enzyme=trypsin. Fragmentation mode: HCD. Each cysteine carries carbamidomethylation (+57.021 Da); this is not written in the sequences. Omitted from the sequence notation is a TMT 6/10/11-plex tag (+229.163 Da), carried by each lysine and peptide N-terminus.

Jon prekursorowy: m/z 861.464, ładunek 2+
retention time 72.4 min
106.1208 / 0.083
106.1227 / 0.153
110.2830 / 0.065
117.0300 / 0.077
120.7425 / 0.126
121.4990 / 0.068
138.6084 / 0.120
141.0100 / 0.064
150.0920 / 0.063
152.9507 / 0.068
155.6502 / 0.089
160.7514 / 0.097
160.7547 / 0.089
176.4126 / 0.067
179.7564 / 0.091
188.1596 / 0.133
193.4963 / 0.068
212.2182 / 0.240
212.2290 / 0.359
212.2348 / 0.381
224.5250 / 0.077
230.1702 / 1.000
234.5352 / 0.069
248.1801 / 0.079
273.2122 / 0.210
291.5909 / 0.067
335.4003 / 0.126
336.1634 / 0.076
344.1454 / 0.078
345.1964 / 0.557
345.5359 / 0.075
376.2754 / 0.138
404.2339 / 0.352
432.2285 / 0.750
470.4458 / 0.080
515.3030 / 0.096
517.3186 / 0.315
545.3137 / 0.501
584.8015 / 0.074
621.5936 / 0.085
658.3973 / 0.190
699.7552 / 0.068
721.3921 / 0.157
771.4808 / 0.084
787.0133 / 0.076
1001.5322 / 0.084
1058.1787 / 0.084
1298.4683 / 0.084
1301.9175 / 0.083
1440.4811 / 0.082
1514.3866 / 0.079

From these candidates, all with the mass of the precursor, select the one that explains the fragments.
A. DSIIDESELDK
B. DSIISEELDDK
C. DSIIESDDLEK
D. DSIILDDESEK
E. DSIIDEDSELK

Result: D, DSIILDDESEK.

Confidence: 99%
Fragment annotation: 230.1702 (whole tag), 344.1454 (internal-LDD), 345.1964 (b1), 376.2754 (y1), 404.2339 (a2), 432.2285 (b2), 517.3186 (a3), 545.3137 (b3), 658.3973 (b4), 721.3921 (y4), 771.4808 (b5), 1001.5322 (b7)